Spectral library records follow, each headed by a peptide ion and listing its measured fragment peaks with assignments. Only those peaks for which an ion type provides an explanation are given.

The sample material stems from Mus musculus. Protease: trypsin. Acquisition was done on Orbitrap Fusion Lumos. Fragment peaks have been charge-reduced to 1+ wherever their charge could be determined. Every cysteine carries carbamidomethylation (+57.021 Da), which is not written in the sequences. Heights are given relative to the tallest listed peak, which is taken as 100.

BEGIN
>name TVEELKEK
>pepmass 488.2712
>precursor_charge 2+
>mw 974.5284
MZ,relative abundance,Annotation
102.055,2,imm(E)
129.102,17,y1-H2O
130.086,3,y1-NH3
147.113,9,y1
173.128,91,a2
183.114,3,b2-H2O
201.123,34,b2
229.119,7,int. VE
231.098,2,int. EE-CO
242.187,6,int. LK
243.136,2,int. EL
258.145,4,y2-H2O
259.093,4,int. EE
276.157,3,y2
379.208,6,y6-H2O++
388.214,4,y6++
404.250,5,y3
459.214,4,b4
517.333,7,y4
646.378,15,y5
757.405,9,y6-H2O
775.419,100,y6
874.490,8,y7
END
Chance of being right: 0.99